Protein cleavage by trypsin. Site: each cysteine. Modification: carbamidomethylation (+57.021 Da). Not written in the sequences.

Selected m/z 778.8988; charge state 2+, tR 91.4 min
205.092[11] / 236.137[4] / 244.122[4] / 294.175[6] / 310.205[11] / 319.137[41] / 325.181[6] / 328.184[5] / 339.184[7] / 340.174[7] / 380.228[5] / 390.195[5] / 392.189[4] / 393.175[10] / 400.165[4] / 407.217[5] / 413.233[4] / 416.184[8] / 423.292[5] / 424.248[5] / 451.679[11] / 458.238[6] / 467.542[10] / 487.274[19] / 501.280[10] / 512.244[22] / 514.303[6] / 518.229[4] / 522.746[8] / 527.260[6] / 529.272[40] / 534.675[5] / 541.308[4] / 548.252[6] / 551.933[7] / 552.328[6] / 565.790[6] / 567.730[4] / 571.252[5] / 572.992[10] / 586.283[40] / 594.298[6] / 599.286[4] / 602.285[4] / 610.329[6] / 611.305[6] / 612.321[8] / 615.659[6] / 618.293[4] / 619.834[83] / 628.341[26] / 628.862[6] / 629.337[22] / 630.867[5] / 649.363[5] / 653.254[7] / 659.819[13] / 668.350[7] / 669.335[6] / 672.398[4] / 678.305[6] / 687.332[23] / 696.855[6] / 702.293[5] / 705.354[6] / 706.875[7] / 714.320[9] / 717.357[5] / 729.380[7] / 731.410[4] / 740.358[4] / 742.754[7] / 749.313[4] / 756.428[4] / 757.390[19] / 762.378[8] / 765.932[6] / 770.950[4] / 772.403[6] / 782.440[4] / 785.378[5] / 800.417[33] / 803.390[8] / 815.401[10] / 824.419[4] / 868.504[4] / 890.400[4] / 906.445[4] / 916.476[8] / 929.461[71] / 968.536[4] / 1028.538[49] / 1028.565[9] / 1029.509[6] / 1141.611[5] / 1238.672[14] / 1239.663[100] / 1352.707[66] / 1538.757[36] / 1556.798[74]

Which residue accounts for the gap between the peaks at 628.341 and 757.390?
Subtraction gives 129.049, which matches the residue mass of glutamate (E) (129.043).

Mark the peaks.
b3 319.137, a5 501.280, b5-NH3 512.244, b5 529.272, y4 586.283, b6-H2O 610.329, y10++ 619.834, b6 628.341, y11-NH3++ 668.350, y5-H2O 669.335, y5 687.332, y12-NH3++ 696.855, b7-NH3 740.358, b7 757.390, y6 800.417, y7 929.461, y8 1028.538, y9 1141.611, y10 1238.672, y11 1352.707, parent 1556.798

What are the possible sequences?
FGNPLVELTEYFK - 99%

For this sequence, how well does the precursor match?
Expected m/z 778.9034; deviation -5.9 ppm.